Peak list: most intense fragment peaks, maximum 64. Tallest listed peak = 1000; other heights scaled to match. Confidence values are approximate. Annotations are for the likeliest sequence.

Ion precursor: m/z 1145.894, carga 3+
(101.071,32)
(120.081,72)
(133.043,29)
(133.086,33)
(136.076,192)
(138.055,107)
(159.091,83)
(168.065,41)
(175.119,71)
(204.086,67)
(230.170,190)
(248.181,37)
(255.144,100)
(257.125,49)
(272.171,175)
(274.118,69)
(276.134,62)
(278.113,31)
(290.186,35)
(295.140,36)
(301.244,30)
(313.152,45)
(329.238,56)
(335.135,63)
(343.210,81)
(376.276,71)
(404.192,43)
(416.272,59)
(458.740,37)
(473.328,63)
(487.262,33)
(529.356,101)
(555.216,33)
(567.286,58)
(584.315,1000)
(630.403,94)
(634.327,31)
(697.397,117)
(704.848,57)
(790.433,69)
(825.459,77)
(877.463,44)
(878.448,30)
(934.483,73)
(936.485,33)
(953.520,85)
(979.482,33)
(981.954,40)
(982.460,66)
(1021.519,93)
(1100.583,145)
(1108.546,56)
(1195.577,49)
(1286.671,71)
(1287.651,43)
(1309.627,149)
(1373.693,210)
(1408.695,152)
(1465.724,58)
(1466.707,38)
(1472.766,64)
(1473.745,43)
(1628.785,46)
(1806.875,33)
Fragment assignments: {"584.32": "y(6)", "1373.69": "y(12)", "136.08": "Imm-Y", "230.17": "cleaved tag", "272.17": "y(2)", "1408.70": "b(12)", "1309.63": "b(11)", "1100.58": "y(10)", "697.40": "y(7)", "529.36": "b(3)", "255.14": "y(2)-NH3", "630.40": "b(4)", "1021.52": "b(8)", "953.52": "y(9)", "159.09": "Imm-W", "343.21": "y(3)", "825.46": "y(8)", "934.48": "b(7)", "120.08": "Imm-F", "1286.67": "y(11)", "175.12": "y(1)", "790.43": "b(5)", "274.12": "SW internal", "1472.77": "y(13)", "335.14": "YGN internal", "276.13": "FQ internal", "416.27": "b(2)", "1465.72": "b(13)", "567.29": "y(6)-NH3", "329.24": "b(1)", "1108.55": "b(9)", "257.13": "QQ internal", "1195.58": "b(10)", "1628.79": "b(14)", "313.15": "PGSA internal", "877.46": "b(6)", "404.19": "FQQ internal", "487.26": "y(5)", "936.49": "y(9)-NH3", "1806.88": "y(16)", "101.07": "Imm-Q", "278.11": "NY internal", "301.24": "a(1)", "133.04": "Imm-C(cam)"}
Peptide candidates:
1. [TMT6plex]-VSITC[Carbamidomethyl]SGSSSNVGYGNYVSWFQQIPGSAPR at M+1 (90%)
Modified residues: a TMT 6/10/11-plex tag on the N-terminus and carbamidomethylation on C5
Precursor neutral mass: 3434.660 Da (M+1 peak)
Order not fixed by the main ion series: G15-Y17, G26-S27

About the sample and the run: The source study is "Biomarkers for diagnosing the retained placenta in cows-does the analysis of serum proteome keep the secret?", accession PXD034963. Organism(s): Bos taurus. Cleaved with trypsin. Analysis was carried out on Q Exactive.